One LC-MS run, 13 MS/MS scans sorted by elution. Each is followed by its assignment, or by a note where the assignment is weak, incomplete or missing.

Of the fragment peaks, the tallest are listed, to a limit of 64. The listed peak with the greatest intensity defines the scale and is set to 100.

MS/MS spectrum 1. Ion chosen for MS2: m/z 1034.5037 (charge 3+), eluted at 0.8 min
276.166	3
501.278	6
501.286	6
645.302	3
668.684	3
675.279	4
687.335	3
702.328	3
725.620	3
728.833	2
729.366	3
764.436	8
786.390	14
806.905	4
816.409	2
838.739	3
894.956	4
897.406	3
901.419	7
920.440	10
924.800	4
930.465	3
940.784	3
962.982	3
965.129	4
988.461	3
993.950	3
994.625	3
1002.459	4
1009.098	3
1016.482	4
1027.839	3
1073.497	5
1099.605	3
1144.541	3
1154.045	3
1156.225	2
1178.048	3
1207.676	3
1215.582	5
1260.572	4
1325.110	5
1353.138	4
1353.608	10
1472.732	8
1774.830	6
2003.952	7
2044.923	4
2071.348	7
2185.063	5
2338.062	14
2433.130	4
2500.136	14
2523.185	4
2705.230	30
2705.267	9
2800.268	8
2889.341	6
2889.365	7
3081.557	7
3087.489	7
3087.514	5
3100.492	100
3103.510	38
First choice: IVAIGFYGENLELSHSSFGGWESFGLER - tentative
Observed mass: 3100.489 Da
Ion assignments: b7 at 764.436, y24++ at 1353.138, y12-H2O at 1353.608, b19-H2O at 2003.952, y21 at 2338.062, y24 at 2705.230, y25-H2O at 2800.268, y26 at 2889.341

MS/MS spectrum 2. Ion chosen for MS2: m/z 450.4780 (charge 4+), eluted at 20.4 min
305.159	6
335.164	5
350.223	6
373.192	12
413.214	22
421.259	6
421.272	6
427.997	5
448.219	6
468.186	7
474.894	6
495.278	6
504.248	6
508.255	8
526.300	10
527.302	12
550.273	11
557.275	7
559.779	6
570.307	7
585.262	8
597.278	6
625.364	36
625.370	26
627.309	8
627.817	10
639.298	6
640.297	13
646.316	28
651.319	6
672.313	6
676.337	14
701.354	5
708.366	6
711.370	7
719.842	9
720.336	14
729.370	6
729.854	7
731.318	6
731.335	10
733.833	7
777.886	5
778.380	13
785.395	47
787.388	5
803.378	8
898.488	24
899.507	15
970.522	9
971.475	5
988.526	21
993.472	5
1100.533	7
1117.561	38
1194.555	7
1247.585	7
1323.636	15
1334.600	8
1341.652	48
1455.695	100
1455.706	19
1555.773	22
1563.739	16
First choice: IMVNSHESVRPTGESR - firm
Modifications: none
Elemental formula: C73H123N25O26S
Backbone bonds with an ion: 8 of 15
Observed mass: 1797.883 Da
Order not fixed by the main ion series: I1-M2, S8-R10, P11-T12, G13-R16
Ion assignments: y10+++ at 373.192, y4 at 448.219, internal NSHE at 468.186, y10-H2O++ at 550.273, y11++ at 627.817, y6 at 646.316, b12++ at 676.337, y13-NH3++ at 719.842, y14++ at 777.886, y7-NH3 at 785.395, y9 at 988.526, y10-NH3 at 1100.533, y10 at 1117.561, y12-H2O at 1323.636, y12 at 1341.652, y13 at 1455.695

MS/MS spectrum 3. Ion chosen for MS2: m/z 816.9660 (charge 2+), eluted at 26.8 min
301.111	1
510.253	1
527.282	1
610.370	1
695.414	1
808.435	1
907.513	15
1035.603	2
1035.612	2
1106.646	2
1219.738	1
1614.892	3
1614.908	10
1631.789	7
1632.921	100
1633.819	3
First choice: ENGLLAKPTHGNIIR - good
Modifications: none
Elemental formula: C71H121N23O21
Backbone bonds with an ion: 6 of 14
Observed mass: 1631.917 Da
Order not fixed by the main ion series: E1-N2, P8-R15
Ion assignments: b3 at 301.111, b5-NH3 at 510.253, b5 at 527.282, y11++ at 610.370, y13++ at 695.414, precursor-NH3++ at 808.435, y8 at 907.513, y9 at 1035.603, y10 at 1106.646, y11 at 1219.738, precursor at 1632.921

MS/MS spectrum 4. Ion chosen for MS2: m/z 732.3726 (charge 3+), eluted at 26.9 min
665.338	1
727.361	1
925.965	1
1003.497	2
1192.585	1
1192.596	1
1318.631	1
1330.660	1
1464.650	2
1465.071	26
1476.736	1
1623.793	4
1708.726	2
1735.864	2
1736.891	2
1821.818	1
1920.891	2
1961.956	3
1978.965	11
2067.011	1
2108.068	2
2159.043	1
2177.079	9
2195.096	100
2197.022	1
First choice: SKENIFFHSNNC[Carbamidomethyl]TEIVKK - good
Modifications: carbamidomethylation on C12
Elemental formula: C96H151N27O30S
Backbone bonds with an ion: 11 of 17
Observed mass: 2194.096 Da
Order not fixed by the main ion series: K2-E3, S9-N11, C12-E14
Ion assignments: y11++ at 665.338, y15++ at 925.965, b8 at 1003.497, y10 at 1192.596, b11 at 1318.631, y12 at 1476.736, y13 at 1623.793, b14 at 1708.726, y14 at 1736.891, b15 at 1821.818, b16 at 1920.891, y16-H2O at 1961.956, y17 at 2108.068, precursor at 2195.096

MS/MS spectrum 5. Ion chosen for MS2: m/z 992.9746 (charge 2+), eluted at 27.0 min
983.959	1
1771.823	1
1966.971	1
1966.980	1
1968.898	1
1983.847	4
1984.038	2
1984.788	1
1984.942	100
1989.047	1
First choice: NVIQDKDFETNSQYQR - tentative
Observed mass: 1983.935 Da
Ion assignments: precursor-H2O++ at 983.959, y14 at 1771.823, precursor at 1984.942

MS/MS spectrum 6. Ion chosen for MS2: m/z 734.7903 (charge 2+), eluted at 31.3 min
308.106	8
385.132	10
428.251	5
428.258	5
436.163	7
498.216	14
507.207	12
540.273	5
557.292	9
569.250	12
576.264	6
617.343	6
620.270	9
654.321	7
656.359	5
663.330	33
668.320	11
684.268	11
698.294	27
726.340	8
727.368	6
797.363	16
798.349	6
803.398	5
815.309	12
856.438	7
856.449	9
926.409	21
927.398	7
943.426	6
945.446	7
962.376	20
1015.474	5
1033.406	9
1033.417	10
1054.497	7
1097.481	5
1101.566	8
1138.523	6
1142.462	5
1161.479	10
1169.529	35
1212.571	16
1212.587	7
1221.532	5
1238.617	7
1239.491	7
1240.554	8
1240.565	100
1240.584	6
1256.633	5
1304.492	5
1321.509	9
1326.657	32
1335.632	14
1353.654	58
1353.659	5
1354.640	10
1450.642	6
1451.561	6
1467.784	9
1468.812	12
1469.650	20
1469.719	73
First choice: FC[Carbamidomethyl]QAFMTEM[Oxidation]C[Carbamidomethyl]K - good / FC[Carbamidomethyl]QAFM[Oxidation]TEMC[Carbamidomethyl]K - speculative
Localization is not certain.
Modifications: carbamidomethylation on C2, oxidation on M9 and carbamidomethylation on C10
Elemental formula: C61H93N15O19S4
Backbone bonds with an ion: 6 of 10
Observed mass: 1467.566 Da
Order not fixed by the main ion series: T7-K11
Ion assignments (best match): b2 at 308.106, b3 at 436.163, b4 at 507.207, y5-CH4SO at 620.270, y5 at 684.268, y6 at 815.309, y7 at 962.376, y8 at 1033.417, y9-CH4SO at 1097.481, y9 at 1161.479, y10-NH3 at 1304.492, y10 at 1321.509

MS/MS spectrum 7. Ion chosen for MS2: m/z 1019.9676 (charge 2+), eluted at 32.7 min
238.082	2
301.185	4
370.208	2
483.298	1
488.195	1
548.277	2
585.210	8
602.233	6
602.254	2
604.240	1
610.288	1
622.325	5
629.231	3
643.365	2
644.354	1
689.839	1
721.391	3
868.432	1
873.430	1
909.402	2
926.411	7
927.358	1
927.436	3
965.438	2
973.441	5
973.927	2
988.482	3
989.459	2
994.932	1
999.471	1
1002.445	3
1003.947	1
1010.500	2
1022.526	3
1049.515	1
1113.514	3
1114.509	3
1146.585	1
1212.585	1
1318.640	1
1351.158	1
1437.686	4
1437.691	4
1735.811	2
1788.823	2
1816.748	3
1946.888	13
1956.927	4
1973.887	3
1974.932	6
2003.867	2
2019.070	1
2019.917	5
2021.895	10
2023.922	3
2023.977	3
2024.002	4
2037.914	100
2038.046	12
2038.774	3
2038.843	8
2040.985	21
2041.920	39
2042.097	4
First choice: GQMGNNPQVNMM[Oxidation]VSQM[Oxidation]LK - good
Modifications: oxidation on M12 and oxidation on M16
Elemental formula: C81H139N25O28S4
Backbone bonds with an ion: 9 of 17
Observed mass: 2037.921 Da
Order not fixed by the main ion series: G1-Q2, M3-N5, P7-Q8, S14-K18
Ion assignments: b5 at 488.195, b6-NH3 at 585.210, b6 at 602.233, y5 at 622.325, y6 at 721.391, y7 at 868.432, b9-NH3 at 909.402, b9 at 926.411, y16++ at 927.436, y8 at 999.471, y9-CH4SO at 1049.515, y9 at 1113.514, y9 isotope at 1114.509, y10 at 1212.585, y12 at 1437.691

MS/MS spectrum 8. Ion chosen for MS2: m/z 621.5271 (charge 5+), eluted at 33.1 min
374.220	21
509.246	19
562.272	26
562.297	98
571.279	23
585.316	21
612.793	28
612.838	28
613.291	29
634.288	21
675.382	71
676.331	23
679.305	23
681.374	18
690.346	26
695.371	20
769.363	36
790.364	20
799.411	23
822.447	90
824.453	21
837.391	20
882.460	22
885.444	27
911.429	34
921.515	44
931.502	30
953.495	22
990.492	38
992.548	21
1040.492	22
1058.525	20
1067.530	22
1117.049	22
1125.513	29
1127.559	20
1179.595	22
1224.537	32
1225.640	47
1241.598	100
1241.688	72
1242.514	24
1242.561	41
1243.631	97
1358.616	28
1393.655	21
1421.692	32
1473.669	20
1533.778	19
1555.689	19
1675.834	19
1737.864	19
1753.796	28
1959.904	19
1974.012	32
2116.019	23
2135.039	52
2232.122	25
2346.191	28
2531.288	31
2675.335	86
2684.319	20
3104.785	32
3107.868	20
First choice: IITTSGGGALVC[Carbamidomethyl]HTQEDKDKAVFLSTQAR - good
Modifications: carbamidomethylation on C12
Elemental formula: C132H219N39O45S
Backbone bonds with an ion: 13 of 28
Observed mass: 3102.599 Da
Order not fixed by the main ion series: I1-T4, S5-G6, G7-A9, H13-K20, S25-T26, A28-R29
Ion assignments: y3 at 374.220, y5 at 562.297, y6 at 675.382, y7 at 822.447, y8 at 921.515, b27+++ at 953.495, y9 at 992.548, y18-H2O++ at 1058.525, y18++ at 1067.530, y19++ at 1117.049, y17 at 1974.012, y18-H2O at 2116.019, y20 at 2346.191, y23 at 2531.288, y25 at 2675.335

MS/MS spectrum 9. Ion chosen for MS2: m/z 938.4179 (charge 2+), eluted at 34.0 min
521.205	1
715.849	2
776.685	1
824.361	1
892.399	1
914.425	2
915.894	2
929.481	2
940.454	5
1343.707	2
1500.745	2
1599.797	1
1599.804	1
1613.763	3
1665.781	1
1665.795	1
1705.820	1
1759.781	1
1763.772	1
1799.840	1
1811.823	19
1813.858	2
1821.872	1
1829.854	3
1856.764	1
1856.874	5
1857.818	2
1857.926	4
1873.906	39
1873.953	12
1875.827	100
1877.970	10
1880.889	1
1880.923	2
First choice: DM[Oxidation]YSYEEERPLNWK - tentative
Observed mass: 1874.821 Da
Ion assignments: y12 at 1613.763, precursor at 1875.827

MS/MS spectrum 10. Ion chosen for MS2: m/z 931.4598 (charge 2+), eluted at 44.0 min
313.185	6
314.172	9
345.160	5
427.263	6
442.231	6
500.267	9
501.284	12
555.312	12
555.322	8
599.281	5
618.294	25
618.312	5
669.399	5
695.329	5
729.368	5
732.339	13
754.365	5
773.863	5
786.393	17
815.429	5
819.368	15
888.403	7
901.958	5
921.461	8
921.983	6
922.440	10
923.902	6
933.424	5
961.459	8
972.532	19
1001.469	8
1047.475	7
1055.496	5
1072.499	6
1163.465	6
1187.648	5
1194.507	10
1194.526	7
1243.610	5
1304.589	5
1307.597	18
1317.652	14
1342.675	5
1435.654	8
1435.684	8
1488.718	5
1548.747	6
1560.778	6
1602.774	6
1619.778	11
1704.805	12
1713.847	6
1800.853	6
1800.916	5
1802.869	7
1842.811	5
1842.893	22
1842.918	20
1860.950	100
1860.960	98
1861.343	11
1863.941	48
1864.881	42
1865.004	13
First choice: IEALQLM[Oxidation]DLSNPDQMK - firm
Modifications: oxidation on M7
Elemental formula: C78H132N20O28S2
Backbone bonds with an ion: 9 of 15
Observed mass: 1860.905 Da
Order not fixed by the main ion series: I1-E2, D8-L9, P12-K16
Ion assignments: internal ALQ at 313.185, b3 at 314.172, b4 at 427.263, internal EALQ at 442.231, b5 at 555.312, y5 at 618.294, y6 at 732.339, b7 at 815.429, y7 at 819.368, precursor-H2O++ at 922.440, y9 at 1047.475, y10 at 1194.507, y11 at 1307.597, y12 at 1435.654, y13 at 1548.747, y14-NH3 at 1602.774, y14 at 1619.778
Probable co-eluting peptide: NMVTGAAQM[Oxidation]DGAILVC[Carbamidomethyl]AATDGPMPQTR (3+, m/z 931.44): b3 at 345.160, y6 at 729.368, y7 at 786.393, b15 at 1488.718

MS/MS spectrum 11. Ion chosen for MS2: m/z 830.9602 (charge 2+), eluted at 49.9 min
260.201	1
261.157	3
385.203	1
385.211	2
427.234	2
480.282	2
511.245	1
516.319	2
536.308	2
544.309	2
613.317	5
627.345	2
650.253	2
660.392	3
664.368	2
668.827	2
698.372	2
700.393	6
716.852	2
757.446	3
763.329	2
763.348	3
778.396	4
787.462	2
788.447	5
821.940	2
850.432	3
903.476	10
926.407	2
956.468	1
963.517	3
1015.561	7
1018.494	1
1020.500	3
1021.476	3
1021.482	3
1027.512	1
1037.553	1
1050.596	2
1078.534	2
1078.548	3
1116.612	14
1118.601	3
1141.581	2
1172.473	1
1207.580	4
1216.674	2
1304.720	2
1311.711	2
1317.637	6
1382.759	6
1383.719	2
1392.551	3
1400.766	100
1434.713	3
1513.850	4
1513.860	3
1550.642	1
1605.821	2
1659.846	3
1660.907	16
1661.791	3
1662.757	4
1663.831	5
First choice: LLVQEDIADQFIEK - good
Modifications: none
Elemental formula: C75H121N17O25
Backbone bonds with an ion: 7 of 13
Observed mass: 1659.906 Da
Order not fixed by the main ion series: V3-Q4, A8-D9, F11-K14
Ion assignments: y4 at 536.308, y5 at 664.368, b6 at 698.372, precursor-H2O++ at 821.940, y7 at 850.432, y8 at 963.517, y9 at 1078.548, y10 at 1207.580, y11-H2O at 1317.637, y12 at 1434.713
Probable co-eluting peptide: LGVGYDMYLDDMNR (2+, m/z 831.37): y5 at 650.253, y7 at 926.407, y9 at 1172.473, y11 at 1392.551

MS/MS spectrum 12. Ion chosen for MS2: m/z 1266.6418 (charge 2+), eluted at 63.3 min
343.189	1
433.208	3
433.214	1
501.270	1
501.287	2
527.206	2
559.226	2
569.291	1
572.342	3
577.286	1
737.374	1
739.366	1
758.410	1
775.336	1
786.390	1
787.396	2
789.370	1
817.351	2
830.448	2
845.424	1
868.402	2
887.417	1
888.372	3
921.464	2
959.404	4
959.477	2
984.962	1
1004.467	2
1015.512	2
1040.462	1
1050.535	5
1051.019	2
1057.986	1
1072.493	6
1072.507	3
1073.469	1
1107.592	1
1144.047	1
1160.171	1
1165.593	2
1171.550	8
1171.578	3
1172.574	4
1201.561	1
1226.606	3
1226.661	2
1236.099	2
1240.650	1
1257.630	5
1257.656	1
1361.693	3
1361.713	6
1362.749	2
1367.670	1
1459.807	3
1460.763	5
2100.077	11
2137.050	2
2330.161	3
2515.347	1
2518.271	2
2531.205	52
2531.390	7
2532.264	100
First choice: GFDIPDGDAAIVPVMLYDAPLSQK - good
Modifications: none
Elemental formula: C115H178N26O36S
Backbone bonds with an ion: 10 of 23
Observed mass: 2531.269 Da
Order not fixed by the main ion series: G1-I4, P5-D8, P13-V14, M15-L16, D18-A19, P20-K24
Ion assignments: b4 at 433.208, internal PDGDAA at 527.206, y5 at 572.342, y7 at 758.410, b8 at 817.351, b9 at 888.372, y8 at 921.464, b10 at 959.404, y20++ at 1050.535, b11 at 1072.493, y10 at 1165.593, b12 at 1171.550, precursor-H2O++ at 1257.630, y12 at 1361.713, b14 at 1367.670, y13 at 1460.763, y20 at 2100.077, precursor at 2532.264

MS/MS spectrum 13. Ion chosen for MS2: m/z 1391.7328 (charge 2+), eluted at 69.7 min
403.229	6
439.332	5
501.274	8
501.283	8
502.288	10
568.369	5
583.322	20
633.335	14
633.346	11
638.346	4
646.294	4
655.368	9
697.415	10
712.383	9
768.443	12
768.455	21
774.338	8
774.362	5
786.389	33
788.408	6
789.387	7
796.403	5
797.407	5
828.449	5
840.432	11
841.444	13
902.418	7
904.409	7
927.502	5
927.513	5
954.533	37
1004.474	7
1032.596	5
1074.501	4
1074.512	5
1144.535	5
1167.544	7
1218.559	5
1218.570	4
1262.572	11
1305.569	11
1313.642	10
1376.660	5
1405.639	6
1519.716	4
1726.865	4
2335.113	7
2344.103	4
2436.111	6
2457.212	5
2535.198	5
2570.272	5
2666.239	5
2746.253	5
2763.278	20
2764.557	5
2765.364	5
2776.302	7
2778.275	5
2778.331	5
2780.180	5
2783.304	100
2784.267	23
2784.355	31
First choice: LVILEEAWPFASISSEITYMVQQK - good
Modifications: none
Elemental formula: C129H200N28O38S
Backbone bonds with an ion: 11 of 23
Observed mass: 2781.451 Da
Order not fixed by the main ion series: L1-V2, P9-I13, S14-T18, M20-V21, Q22-K24
Ion assignments: y3 at 403.229, b4 at 439.332, b5 at 568.369, y5 at 633.335, b6 at 697.415, b7 at 768.455, y6 at 796.403, y6 isotope at 797.407, b8 at 954.533, y11 at 1313.642, y20 at 2344.103, y21 at 2457.212, y22 at 2570.272

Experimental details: The biological source of the sample is Chryseobacterium nematophagum. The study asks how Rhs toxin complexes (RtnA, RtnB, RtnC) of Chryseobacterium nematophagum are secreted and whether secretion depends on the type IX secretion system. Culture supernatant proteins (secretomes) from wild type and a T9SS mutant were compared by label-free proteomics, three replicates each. Experimental condition: material: culture supernatant (secreted proteins); time: overnight culture; extract: TCA precipitation. Protein cleavage by trypsin. The spectra were recorded on timsTOF HT.